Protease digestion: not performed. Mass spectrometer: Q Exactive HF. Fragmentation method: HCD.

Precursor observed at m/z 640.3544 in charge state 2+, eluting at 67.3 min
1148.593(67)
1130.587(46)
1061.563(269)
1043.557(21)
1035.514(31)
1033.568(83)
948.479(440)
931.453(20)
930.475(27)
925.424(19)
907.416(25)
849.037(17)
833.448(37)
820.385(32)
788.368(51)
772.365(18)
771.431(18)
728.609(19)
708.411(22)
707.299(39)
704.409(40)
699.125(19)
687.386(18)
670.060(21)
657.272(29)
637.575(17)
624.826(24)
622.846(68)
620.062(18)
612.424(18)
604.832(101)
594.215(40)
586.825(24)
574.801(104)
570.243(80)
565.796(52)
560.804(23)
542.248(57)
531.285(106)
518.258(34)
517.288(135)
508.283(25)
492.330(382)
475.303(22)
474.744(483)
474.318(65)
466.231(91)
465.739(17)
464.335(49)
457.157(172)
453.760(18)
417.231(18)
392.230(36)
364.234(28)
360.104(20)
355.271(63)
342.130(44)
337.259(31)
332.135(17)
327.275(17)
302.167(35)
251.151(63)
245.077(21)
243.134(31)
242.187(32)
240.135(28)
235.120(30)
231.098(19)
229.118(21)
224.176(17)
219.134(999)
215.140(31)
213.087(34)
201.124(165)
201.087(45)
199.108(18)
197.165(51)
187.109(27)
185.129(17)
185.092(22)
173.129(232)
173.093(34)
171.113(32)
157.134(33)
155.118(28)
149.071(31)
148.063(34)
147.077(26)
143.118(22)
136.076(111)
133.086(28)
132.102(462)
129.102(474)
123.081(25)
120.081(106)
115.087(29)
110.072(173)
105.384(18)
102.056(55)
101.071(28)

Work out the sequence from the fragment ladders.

Precursor m/z 640.3544 at 2+ works out to 1278.694 Da neutral mass.

y ladder (C-terminus first), start = water + proton (19.018):
y1 132.102: +113.084 = L/I
y2 219.134: +87.032 = S
y 788.368: +569.234 = an open gap
y 925.424: +137.056 = H
From the last y ion to the whole peptide (MH+): 354.28 = an open gap

The b-ion series, read from the N-terminus, with a start of 1.007 (one proton):
b2 242.187: +241.180 = possibly K + L/I (order not shown)
b3 355.271: +113.084 = L/I
b4 492.330: +137.059 = H
b6 704.409: +212.079 = possibly D + P (order not shown)
b7 833.448: +129.039 = E
b8 948.479: +115.031 = D
b9 1061.563: +113.084 = L/I
b10 1148.593: +87.030 = S
Delta mass, final b ion to full peptide (MH+ minus water): 113.10 = L/I

Reading, N- to C-terminus: {241.180}LH{212.079}EDLSL (unresolved stretches are given as masses). Read L as L or I.

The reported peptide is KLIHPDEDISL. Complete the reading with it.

241.180 = KL (calculated 241.179)
212.079 = PD (calculated 212.080)
Its calculated mass is 1278.682 Da, and the precursor gives 1278.694.

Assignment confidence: 0.99
Fragment ions: 132.102 y1 | 219.134 y2 | 788.368 y7 | 925.424 y8 | 242.187 b2 | 355.271 b3 | 492.330 b4 | 704.409 b6 | 833.448 b7 | 417.231 b7²⁺ | 948.479 b8 | 474.744 b8²⁺ | 1061.563 b9 | 531.285 b9²⁺ | 1148.593 b10 | 574.801 b10²⁺ | 201.124 y2-H2O | 907.416 y8-H2O | 224.176 b2-H2O | 337.259 b3-H2O | 474.318 b4-H2O | 475.303 b4-NH3 | 687.386 b6-NH3 | 930.475 b8-H2O | 931.453 b8-NH3 | 465.739 b8-H2O²⁺ | 466.231 b8-NH3²⁺ | 1043.557 b9-H2O | 1130.587 b10-H2O | 565.796 b10-H2O²⁺ | 327.275 a3 | 464.335 a4 | 1033.568 a9 | 185.092 int(PD-CO) | 213.087 int(PD) | 229.118 int(DI) | 235.120 int(HP) | 245.077 int(DE) | 251.151 int(IH) | 342.130 int(PDE) | 360.104 int(DED) | 364.234 int(LIH) | 457.157 int(PDED) | 570.243 int(PDEDI) | 657.272 int(PDEDIS) | 102.056 E immonium | 110.072 H immonium